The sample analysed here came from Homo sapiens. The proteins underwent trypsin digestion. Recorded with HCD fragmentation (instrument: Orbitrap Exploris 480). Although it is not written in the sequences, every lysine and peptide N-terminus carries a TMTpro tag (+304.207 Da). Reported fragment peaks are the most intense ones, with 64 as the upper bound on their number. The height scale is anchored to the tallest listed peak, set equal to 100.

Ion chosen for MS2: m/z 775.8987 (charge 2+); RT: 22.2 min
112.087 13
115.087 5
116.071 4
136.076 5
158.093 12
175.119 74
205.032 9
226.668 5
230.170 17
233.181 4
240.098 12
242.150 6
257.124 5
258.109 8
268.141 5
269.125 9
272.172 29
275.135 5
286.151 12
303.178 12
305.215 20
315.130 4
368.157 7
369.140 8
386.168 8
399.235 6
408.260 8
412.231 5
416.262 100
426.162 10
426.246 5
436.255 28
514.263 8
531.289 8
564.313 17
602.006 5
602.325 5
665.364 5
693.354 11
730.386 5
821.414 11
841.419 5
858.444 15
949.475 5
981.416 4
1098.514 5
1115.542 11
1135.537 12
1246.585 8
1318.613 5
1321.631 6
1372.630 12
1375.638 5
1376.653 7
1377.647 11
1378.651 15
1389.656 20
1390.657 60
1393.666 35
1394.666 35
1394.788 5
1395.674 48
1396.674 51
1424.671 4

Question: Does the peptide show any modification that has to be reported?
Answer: No, none.

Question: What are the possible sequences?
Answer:
- MQEQQADLQR (prob. 99%)

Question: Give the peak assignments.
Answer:
* 112.087 = imm. R-NH3
* 158.093 = y1-NH3
* 175.119 = y1
* 240.098 = internal QE-H2O
* 242.150 = internal LQ
* 257.124 = internal QQ
* 258.109 = internal QE
* 286.151 = y2-NH3
* 303.178 = y2
* 305.215 = cleaved tag
* 315.130 = internal QAD
* 368.157 = internal QEQ-H2O
* 386.168 = internal QEQ
* 399.235 = y3-NH3
* 408.260 = a1
* 416.262 = y3
* 436.255 = b1
* 514.263 = y4-NH3
* 531.289 = y4
* 564.313 = b2
* 602.325 = y5
* 665.364 = a3
* 693.354 = b3
* 730.386 = y6
* 821.414 = b4
* 841.419 = y7-NH3
* 858.444 = y7
* 949.475 = b5
* 1098.514 = y9-NH3
* 1115.542 = y9
* 1135.537 = b7

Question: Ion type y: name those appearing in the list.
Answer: y1, y2, y3, y4, y5, y6, y7 and y9.

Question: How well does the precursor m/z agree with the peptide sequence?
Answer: Calc. m/z 775.8994, error -1.0 ppm.

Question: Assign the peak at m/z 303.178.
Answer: The annotation at m/z 303.178 is y2, which stands for the last 2 residues (QR), charge 1+.